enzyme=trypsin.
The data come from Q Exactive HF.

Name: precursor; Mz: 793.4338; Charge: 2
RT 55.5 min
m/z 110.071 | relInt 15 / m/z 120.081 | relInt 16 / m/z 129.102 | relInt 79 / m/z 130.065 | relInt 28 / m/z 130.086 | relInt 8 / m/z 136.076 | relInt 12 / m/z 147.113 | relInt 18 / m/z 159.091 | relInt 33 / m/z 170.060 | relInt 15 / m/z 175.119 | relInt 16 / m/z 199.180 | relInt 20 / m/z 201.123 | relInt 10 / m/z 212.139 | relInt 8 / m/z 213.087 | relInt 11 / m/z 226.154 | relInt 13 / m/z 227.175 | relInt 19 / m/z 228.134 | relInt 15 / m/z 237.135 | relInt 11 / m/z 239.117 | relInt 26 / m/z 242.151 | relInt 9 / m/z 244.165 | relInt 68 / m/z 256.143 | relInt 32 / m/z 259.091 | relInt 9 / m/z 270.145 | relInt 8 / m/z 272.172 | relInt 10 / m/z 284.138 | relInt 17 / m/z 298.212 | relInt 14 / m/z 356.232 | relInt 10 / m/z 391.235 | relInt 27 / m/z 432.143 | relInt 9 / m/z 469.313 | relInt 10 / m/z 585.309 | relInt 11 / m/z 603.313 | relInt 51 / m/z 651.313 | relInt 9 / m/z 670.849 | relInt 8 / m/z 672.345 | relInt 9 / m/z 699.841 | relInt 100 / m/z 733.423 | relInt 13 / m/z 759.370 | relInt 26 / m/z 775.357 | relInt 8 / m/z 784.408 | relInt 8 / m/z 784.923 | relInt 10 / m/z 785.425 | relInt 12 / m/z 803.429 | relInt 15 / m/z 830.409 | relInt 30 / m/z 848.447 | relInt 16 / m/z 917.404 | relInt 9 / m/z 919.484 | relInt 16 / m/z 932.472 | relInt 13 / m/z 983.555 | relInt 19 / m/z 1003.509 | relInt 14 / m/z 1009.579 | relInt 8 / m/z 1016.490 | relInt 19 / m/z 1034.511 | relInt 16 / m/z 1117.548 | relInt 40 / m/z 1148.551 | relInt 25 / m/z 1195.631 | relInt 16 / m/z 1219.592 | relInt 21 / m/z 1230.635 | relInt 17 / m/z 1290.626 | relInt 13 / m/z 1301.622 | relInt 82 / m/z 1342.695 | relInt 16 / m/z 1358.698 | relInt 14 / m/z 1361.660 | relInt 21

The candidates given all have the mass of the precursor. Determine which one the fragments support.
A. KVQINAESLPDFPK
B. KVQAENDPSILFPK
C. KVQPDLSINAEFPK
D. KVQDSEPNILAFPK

Final answer: A, KVQINAESLPDFPK. Matched b and y ions: 15 for A, 8 for B, 8 for C and 8 for D.

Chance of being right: 0.99
Assigned peaks:
| m/z | ion |
|---|---|
| 120.081 | immonium F |
| 129.102 | y1-H2O |
| 130.086 | y1-NH3 |
| 147.113 | y1 |
| 226.154 | y2-H2O |
| 244.165 | y2 |
| 356.232 | b3 |
| 391.235 | y3 |
| 469.313 | b4 |
| 603.313 | y5 |
| 670.849 | y12-H2O++ |
| 784.923 | precursor-NH3++ |
| 785.425 | y7-H2O |
| 803.429 | y7 |
| 932.472 | y8 |
| 983.555 | b9 |
| 1003.509 | y9 |
| 1117.548 | y10 |
| 1195.631 | b11 |
| 1230.635 | y11 |
| 1342.695 | b12 |
| 1358.698 | y12 |
Looks chimeric with: WPPSTWASSGGAQPR, 2+, precursor 792.88. Ions: y1 175.119, y2 272.172, b2 284.138, y6 585.309, y7 672.345, y8 759.370, y9 830.409, y10 1016.490, y13 1301.622